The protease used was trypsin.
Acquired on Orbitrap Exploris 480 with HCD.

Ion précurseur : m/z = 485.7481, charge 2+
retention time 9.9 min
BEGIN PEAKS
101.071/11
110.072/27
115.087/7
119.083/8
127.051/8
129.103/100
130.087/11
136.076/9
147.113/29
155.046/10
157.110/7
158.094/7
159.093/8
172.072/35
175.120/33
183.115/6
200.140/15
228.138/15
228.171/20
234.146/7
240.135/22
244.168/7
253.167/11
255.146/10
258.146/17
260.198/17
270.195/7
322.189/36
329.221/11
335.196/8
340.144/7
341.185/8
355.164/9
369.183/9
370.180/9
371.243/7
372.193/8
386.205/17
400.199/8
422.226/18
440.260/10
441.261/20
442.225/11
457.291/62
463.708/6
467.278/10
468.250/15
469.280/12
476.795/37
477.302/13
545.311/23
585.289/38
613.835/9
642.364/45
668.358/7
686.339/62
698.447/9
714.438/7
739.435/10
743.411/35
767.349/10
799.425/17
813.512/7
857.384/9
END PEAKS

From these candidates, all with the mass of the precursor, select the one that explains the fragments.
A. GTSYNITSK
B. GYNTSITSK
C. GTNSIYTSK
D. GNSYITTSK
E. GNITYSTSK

E, peptide GNITYSTSK. Matched b and y ions per candidate: 3 for A, 3 for B, 3 for C, 5 for D and 9 for E.

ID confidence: 0.99
Ion assignments:
129.103,y1-H2O
130.087,y1-NH3
136.076,imm. Y
147.113,y1
155.046,b2-NH3
172.072,b2
234.146,y2
335.196,y3
369.183,b4-NH3
386.205,b4
422.226,y4
585.289,y5
686.339,y6
799.425,y7